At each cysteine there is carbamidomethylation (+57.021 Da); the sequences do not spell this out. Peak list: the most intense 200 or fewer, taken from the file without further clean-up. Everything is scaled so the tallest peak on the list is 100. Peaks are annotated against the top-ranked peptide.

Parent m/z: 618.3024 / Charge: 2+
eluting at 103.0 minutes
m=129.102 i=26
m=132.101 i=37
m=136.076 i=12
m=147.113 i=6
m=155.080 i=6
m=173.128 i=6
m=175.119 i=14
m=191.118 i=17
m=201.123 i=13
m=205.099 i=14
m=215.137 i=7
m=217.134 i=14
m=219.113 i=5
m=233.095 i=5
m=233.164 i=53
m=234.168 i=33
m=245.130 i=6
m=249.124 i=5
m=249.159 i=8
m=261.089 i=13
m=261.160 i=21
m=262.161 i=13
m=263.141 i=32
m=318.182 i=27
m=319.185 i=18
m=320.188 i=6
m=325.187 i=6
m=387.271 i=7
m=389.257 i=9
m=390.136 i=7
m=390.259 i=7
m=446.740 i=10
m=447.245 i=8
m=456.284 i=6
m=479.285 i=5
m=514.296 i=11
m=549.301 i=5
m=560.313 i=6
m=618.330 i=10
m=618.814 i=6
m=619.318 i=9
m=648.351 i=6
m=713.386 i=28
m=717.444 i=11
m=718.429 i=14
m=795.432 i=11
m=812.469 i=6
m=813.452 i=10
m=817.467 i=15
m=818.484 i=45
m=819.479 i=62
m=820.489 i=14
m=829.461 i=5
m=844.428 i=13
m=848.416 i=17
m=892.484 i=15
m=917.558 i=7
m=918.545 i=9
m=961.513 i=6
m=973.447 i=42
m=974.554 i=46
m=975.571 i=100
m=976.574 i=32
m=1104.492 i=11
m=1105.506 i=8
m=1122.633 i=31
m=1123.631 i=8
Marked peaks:
- 132.101: y1
- 245.130: y2-18
- 263.141: y2
- 325.187: b3-18
- 456.284: b4
- 713.386: b6
- 844.428: b7
- 973.447: b8
- 1104.492: b9
Hits:
1) KDVLQEMEML, probability 99%
Modified residues: none
Formula: C52H90N12O18S2
Monoisotopic mass: 1234.5937 Da
Mass error: -2.8 ppm
Bond coverage: 5 of 9
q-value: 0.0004
From protein: Vesicle-fusing ATPase (NSF, P18708)
Organism: Cricetulus griseus
Measured neutral mass: 1234.590 Da
Peptide ends: one end was not made by the enzyme

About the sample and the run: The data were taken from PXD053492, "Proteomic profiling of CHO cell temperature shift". The sample was sourced from Cricetulus griseus. The protease here was trypsin. Recorded with HCD fragmentation (instrument: Orbitrap Eclipse).